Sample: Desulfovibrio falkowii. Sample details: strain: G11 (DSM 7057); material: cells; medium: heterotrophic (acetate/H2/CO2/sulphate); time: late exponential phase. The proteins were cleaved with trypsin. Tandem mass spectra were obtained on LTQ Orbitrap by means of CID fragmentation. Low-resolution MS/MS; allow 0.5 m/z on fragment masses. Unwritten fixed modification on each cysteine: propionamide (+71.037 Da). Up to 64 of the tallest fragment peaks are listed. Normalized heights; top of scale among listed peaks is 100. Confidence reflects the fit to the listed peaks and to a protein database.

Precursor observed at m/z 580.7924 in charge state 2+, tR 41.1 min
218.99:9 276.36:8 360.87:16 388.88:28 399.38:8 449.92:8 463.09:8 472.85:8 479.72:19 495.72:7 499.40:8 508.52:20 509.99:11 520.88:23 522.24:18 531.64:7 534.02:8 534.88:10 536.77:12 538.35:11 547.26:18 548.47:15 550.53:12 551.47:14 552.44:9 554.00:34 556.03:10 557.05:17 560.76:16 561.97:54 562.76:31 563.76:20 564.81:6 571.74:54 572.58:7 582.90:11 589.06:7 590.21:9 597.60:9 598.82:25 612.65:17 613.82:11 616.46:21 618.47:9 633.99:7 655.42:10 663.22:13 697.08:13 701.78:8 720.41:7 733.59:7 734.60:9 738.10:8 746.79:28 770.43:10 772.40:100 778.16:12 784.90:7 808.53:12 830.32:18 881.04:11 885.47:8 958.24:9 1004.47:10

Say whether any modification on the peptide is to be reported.
Yes, specifically oxidation on M1.

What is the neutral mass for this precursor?
First m/z − 1.00728, then × 2: 1159.570 Da.

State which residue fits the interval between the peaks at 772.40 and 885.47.
The gap amounts to 113.07; the matching residue is leucine or isoleucine (L/I) at residue mass 113.08.

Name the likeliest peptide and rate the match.
- M[+15.9949]AGLPKPTGCV (very strong)

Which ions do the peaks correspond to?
{"y7": 772.40, "parent-H2O++": 571.74, "y5": 547.26, "b2": 218.99, "y8": 885.47}

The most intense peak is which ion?
That's y7 at m/z 772.40, in other words the last 7 residues (PKPTGCV), charge 1+.

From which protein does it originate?
TusE/DsrC/DsvC family sulfur relay protein (Defa_02750, A0ABQ0E4Z1), residues 95 to 105.

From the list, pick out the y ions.
y5, y7 and y8.